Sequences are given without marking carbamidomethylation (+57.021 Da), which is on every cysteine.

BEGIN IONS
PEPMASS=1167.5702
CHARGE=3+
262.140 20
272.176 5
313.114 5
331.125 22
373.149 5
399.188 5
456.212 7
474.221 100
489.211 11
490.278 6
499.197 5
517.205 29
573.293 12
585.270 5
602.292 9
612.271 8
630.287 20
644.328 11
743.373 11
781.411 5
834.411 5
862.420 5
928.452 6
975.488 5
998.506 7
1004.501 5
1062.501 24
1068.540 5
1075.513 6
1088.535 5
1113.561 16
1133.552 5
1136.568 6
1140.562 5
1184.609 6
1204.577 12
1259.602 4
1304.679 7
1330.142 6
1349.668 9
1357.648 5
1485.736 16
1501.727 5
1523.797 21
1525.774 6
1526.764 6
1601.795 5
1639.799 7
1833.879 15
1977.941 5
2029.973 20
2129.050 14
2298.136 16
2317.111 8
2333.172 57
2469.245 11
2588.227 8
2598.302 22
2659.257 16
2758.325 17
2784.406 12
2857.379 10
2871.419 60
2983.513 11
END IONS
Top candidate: SGGEWISSVELENHLMAHPEIAEAAVVAVPDDK
ID confidence: 99%
Modifications: none
Chemical formula: C153H238N40O52S
Error: -1.2 ppm
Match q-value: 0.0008
Taxon: Streptomyces rimosus
What each peak is: y2 (262.140), b4-18 (313.114), b4 (331.125), int. GEW (373.149), y4-18 (456.212), y4 (474.221), a5 (489.211), b5-18 (499.197), b5 (517.205), y5 (573.293), a6 (602.292), b6-18 (612.271), b6 (630.287), y6 (644.328), y11 (1113.561), y12 (1184.609), b25^2 (1330.142), y15 (1523.797), b18 (1977.941), b21 (2317.111), y23 (2469.245), b24 (2588.227), y24 (2598.302), b25 (2659.257), b26 (2758.325), y26 (2784.406), b27 (2857.379), y27 (2871.419)

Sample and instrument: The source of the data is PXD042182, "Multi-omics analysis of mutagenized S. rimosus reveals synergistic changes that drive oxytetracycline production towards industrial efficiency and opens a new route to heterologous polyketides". Organism: Streptomyces rimosus subsp. rimosus. Experimental condition: material: cells. The peptides result from digestion with trypsin. Instrument = Q Exactive HF. These are deconvoluted peaks, so an ion of higher charge, the precursor included, can appear at its 1+ m/z.